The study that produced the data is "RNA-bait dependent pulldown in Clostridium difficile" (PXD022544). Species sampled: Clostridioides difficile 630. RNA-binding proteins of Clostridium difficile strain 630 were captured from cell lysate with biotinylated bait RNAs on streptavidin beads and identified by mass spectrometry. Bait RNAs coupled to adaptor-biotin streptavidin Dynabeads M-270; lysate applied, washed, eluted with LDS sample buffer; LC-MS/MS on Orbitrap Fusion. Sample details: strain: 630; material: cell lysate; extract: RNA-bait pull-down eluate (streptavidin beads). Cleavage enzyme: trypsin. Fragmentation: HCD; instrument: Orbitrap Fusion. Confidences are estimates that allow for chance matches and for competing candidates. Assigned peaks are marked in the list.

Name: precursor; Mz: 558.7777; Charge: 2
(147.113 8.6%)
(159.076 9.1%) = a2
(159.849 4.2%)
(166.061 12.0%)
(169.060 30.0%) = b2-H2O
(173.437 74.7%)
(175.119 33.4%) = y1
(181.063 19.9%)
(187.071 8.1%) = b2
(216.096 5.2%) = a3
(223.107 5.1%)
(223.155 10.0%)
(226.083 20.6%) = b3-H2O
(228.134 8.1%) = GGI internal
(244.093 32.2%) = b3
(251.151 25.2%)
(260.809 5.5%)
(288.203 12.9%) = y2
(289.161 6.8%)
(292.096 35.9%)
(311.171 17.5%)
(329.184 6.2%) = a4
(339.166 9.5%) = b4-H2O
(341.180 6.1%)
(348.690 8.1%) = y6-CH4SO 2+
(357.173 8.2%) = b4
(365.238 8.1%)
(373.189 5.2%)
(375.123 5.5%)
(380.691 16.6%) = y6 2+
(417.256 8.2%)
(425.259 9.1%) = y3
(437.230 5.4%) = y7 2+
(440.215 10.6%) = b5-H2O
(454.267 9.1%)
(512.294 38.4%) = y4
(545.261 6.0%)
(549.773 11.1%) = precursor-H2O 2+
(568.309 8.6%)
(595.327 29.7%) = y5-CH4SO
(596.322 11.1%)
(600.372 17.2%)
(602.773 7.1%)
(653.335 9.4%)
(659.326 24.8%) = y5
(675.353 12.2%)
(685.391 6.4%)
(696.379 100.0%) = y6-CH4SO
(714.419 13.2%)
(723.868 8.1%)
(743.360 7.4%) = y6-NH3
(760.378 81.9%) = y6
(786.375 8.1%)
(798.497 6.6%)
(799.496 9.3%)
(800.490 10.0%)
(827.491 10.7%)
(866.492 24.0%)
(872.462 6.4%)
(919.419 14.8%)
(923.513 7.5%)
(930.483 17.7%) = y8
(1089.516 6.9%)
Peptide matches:
1) [+42.0106]-SGGITM[+15.9949]SHLR [0.85]
Modifications: acetylation on the N-terminus and oxidation on M6